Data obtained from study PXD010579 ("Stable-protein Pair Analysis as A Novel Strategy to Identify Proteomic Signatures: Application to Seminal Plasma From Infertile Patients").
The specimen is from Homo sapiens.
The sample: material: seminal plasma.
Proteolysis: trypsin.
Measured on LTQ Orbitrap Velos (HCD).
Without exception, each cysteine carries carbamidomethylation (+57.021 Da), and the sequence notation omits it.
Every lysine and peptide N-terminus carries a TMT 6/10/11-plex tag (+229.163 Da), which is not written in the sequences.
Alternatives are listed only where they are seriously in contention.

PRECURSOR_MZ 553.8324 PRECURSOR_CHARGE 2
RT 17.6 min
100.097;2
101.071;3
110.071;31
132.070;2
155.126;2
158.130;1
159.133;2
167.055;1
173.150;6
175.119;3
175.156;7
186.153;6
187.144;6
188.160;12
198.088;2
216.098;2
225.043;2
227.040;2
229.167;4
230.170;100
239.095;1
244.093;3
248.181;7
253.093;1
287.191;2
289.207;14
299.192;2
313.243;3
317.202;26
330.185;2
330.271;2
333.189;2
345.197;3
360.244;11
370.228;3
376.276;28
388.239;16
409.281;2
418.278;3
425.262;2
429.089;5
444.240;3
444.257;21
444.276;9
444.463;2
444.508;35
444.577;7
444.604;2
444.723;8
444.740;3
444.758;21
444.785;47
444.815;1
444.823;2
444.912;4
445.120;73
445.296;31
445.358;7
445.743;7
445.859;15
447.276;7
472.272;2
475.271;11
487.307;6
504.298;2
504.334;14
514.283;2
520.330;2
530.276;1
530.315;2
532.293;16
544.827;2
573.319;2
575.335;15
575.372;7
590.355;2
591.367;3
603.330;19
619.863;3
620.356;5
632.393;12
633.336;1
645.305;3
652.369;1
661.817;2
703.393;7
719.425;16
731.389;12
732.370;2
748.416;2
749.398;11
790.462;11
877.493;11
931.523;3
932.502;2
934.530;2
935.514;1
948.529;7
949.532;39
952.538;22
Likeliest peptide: SASGAQK, probability 0.99
Molecular formula: C41[13C]8H85N11[15N]2O15; Intensity explained: 39%; Source protein: Semenogelin-2 (SEMG2, Q02383); Location: 177-183; Precursor neutral mass: 1105.650 Da; Specificity: one end was not made by the enzyme
Fragment matches:
376.276 → y1
504.334 → y2
575.372 → y3
632.393 → y4
719.425 → y5
790.462 → y6
317.202 → b1
388.239 → b2
475.271 → b3
532.293 → b4
603.330 → b5
731.389 → b6
487.307 → y2-17
370.228 → b2-18
514.283 → b4-18
289.207 → a1
360.244 → a2
447.276 → a3
504.298 → a4
575.335 → a5
703.393 → a6
544.827 → parent-18(2+)
198.088 → int(ASG-18)
216.098 → int(ASG)
101.071 → immonium Q
230.170 → whole tag